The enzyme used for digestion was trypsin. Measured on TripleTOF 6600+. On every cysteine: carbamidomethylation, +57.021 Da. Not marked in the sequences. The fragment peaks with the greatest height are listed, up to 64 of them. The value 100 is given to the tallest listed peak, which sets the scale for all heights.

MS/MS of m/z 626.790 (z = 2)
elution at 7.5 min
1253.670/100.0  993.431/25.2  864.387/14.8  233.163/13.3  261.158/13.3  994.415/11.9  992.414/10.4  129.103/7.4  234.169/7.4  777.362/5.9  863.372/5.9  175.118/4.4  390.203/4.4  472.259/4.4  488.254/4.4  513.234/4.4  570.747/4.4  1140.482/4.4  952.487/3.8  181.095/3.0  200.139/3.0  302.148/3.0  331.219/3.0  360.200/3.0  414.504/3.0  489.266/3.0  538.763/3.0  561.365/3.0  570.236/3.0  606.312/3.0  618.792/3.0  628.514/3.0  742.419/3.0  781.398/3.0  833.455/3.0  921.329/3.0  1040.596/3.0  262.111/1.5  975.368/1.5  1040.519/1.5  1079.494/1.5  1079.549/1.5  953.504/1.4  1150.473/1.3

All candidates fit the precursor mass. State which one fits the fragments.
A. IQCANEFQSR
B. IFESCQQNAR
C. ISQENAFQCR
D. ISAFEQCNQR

B (IFESCQQNAR). The number of matched b and y ions is 3 for A, 7 for B, 1 for C and 1 for D.

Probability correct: 99%
Assignments: 175.118 [y1]; 360.200 [y3]; 488.254 [y4]; 863.372 [y7]; 992.414 [y8]; 261.158 [b2]; 390.203 [b3]; 233.163 [a2]